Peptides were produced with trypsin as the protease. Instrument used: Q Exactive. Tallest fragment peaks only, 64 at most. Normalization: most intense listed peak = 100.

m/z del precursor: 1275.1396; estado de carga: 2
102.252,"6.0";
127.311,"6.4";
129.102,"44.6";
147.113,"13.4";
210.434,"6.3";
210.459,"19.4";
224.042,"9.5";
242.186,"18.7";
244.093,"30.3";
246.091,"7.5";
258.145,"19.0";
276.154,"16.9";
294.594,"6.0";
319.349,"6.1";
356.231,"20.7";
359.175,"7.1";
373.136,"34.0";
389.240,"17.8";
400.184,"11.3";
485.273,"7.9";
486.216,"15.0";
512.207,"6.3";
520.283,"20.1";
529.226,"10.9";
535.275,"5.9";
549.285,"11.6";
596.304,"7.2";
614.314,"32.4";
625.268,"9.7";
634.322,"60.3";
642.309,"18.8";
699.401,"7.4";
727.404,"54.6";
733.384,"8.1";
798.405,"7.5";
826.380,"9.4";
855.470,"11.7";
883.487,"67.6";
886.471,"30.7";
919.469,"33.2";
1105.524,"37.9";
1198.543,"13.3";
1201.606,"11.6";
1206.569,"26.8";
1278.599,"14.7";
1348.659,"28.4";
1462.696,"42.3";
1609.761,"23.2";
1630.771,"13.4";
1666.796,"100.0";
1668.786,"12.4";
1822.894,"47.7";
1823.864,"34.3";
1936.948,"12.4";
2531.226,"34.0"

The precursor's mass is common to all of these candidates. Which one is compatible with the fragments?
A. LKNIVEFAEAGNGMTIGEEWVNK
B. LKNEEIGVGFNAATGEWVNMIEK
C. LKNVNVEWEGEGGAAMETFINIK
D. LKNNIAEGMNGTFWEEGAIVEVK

Candidate B: LKNEEIGVGFNAATGEWVNMIEK. Per candidate, the matched b and y ions number 4 for A, 21 for B, 3 for C and 3 for D.

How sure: confident, 99%
Labelled peaks:
- y1-H2O, 129.102
- y1, 147.113
- b2, 242.186
- internal NE, 244.093
- internal NM, 246.091
- y2-H2O, 258.145
- y2, 276.154
- b3, 356.231
- internal NMI, 359.175
- internal NEE, 373.136
- y3, 389.240
- b4, 485.273
- internal NEEI, 486.216
- y4, 520.283
- b5-H2O, 596.304
- b5, 614.314
- y5, 634.322
- a6, 699.401
- b6, 727.404
- y6, 733.384
- b8, 883.487
- y7, 919.469
- y9, 1105.524
- b11, 1201.606
- y10, 1206.569
- y12, 1348.659
- y13, 1462.696
- y14, 1609.761
- y15, 1666.796
- y17, 1822.894